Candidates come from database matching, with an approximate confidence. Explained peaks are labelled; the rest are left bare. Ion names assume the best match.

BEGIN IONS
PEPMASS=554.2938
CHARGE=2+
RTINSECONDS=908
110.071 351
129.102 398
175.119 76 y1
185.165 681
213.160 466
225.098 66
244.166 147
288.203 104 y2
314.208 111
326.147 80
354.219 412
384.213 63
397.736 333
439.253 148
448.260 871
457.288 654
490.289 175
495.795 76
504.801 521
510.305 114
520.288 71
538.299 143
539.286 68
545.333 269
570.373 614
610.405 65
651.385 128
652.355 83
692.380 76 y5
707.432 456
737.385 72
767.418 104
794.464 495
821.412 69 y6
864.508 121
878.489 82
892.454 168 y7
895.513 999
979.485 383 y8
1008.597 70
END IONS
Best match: KSAEQFEIR
Confidence in the match: probable, 90%
Modified residues: none
Chemical formula: C48H78N14O16
Theoretical neutral mass: 1106.5720 Da
Error: +0.9 ppm
Explained intensity: 8%
Bond coverage: 6 of 8
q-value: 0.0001
Protein match: Small ribosomal subunit protein uS10 (rpsJ, B2UMU1)
Location: 60-68
Observed mass: 1106.573 Da
Order not fixed by the main ion series: Q5-E7

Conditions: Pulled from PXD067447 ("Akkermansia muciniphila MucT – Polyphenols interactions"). Source species: Akkermansia muciniphila ATCC BAA-835. Recorded for this sample: strain: MucT (ATCC BAA-835); material: cells; medium: basal medium; treatment: vehicle control; time: 21 h. Digestion was done with trypsin. Instrument = Orbitrap Exploris 480; fragmentation = HCD.